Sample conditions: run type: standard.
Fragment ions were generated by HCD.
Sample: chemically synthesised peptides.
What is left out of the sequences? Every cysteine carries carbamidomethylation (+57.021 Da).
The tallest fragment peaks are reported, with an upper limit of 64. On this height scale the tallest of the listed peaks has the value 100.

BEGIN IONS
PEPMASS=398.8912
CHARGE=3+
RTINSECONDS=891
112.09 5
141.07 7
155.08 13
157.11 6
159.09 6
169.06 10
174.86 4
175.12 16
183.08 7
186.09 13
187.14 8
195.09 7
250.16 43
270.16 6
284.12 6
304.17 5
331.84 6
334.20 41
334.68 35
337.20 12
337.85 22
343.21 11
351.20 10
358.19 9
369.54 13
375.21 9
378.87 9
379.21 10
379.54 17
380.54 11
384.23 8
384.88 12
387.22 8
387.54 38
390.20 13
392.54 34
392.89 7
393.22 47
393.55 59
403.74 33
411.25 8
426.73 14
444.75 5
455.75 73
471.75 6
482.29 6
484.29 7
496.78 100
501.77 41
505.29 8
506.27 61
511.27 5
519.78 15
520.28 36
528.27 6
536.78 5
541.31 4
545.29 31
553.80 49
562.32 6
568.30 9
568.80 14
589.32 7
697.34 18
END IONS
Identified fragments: y1 +R at 175.12; y3 +AP at 343.21; y4++ +R at 250.16; y6++ +PA at 334.20; y8++ +WR at 505.29; y8+++ at 337.20; y9++ +N at 562.32; y9+++ at 375.21; b2 +AN at 186.09; b4 +WR at 528.27; b7++ +PAR at 426.73; y1-H2O at 157.11; y4-NH3 at 482.29; y7-NH3++ at 403.74; y8-NH3++ at 496.78; y9-NH3++ at 553.80; b2-NH3 at 169.06; b9-H2O++ at 501.77; precursor-H2O+++ at 392.89; precursor-NH3+++ at 393.22; immonium R-NH3 at 112.09; immonium W at 159.09
Assignment: ANWRPARAPR [99%]
Share of listed intensity explained: 42%
Bonds covered: 6 of 9
Measured neutral mass: 1193.652 Da
Stretches of unproven order: W3-R4, P5-A6, A8-P9